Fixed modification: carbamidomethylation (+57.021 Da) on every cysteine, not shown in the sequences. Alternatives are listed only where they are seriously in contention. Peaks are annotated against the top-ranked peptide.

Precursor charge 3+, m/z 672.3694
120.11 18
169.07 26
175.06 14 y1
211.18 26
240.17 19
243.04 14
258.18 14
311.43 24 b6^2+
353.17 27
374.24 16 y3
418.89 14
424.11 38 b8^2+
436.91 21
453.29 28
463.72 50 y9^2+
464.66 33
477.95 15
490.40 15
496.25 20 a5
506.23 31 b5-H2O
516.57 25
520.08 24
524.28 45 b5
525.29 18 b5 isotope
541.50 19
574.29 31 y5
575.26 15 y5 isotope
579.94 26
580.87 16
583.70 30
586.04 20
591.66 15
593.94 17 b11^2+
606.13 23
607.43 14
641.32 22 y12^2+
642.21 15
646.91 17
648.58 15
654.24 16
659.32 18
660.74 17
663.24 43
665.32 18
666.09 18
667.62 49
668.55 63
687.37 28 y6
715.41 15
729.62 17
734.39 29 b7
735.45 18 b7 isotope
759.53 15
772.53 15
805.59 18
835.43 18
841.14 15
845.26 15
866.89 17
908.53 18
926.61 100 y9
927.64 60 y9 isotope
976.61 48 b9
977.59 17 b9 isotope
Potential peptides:
1. HDATVPLLELPAALAEQAR (99%)
Molecular formula: C89H147N25O28
Precursor mass error: +0.8 ppm
Explained intensity: 41%
Bonds covered: 11 of 18
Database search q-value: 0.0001
Neutral mass: 2014.086 Da

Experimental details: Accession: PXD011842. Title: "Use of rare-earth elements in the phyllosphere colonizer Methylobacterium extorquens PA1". Sample organism: Methylorubrum extorquens PA1. Sample details: strain: PA1; material: bacterial cells; setting: in planta (Arabidopsis thaliana phyllosphere). Proteins were digested with trypsin. Spectra were acquired by HCD fragmentation; the instrument was Orbitrap Fusion. Expect fragment mass errors of up to 0.5 m/z.